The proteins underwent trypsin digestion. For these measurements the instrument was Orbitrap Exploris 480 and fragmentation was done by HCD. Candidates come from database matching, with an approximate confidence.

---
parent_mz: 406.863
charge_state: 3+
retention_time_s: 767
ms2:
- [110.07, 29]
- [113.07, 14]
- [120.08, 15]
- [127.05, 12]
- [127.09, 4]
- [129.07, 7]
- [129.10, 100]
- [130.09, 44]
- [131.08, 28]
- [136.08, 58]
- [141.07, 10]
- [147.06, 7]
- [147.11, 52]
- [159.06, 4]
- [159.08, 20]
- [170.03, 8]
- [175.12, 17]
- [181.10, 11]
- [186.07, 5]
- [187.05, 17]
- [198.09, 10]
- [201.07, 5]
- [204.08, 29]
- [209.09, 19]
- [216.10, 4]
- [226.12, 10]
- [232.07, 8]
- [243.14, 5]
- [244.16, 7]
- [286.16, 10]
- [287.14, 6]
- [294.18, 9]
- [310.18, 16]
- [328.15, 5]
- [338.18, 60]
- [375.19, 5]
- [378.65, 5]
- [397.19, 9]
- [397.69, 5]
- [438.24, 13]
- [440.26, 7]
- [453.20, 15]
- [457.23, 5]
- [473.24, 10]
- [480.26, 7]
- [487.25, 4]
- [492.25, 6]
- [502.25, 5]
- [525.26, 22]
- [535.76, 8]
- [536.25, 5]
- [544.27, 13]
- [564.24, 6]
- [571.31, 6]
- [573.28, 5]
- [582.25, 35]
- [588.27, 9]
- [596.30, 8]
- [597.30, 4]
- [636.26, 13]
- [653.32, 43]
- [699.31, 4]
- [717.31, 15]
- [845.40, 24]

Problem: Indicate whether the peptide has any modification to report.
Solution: No, none to report.

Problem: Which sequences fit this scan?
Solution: {"MNKKEDYYK": 0.99}

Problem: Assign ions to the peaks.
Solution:
  147.11 y1
  310.18 y2
  473.24 y3
  588.27 y4
  717.31 y5
  845.40 y6
  487.25 y7^2+
  544.27 y8^2+
  129.10 y1-18
  130.09 y1-17
  699.31 y5-18
  535.76 y8-17^2+
  136.08 imm(Y)

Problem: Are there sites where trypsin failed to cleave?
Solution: Yes: after K3 and K4 (2 in all).

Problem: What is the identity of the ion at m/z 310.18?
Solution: Peak m/z 310.18 -> y2: the last 2 residues (YK), charge 1+.

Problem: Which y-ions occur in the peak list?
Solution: y1, y2, y3, y4, y5, y6, y7 and y8.